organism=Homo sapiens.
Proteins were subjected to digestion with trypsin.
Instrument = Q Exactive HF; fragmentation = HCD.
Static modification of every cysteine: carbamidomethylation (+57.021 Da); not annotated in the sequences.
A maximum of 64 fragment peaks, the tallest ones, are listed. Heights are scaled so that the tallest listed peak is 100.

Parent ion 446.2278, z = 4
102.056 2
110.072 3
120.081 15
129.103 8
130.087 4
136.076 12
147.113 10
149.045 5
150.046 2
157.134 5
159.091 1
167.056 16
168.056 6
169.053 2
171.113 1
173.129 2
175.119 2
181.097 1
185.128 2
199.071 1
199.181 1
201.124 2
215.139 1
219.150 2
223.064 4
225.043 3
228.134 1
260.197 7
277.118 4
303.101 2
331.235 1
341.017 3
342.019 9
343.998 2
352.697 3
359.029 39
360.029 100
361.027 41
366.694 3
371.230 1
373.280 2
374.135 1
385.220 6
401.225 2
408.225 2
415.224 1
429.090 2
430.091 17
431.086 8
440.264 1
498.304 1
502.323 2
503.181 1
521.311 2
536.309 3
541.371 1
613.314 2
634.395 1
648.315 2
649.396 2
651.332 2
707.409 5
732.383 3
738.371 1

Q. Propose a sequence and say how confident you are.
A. KHFVGYPTNSDFELK [99%]

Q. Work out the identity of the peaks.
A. 102.056 [immonium E]; 110.072 [immonium H]; 120.081 [immonium F]; 129.103 [y(1)-H2O]; 130.087 [y(1)-NH3]; 136.076 [immonium Y]; 147.113 [y(1)]; 260.197 [y(2)]; 366.694 [b(6)^2]; 371.230 [y(3)-H2O]; 415.224 [b(7)^2]; 536.309 [y(4)]; 651.332 [y(5)]; 732.383 [b(6)]; 738.371 [y(6)]

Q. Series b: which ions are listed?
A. b6 and b7.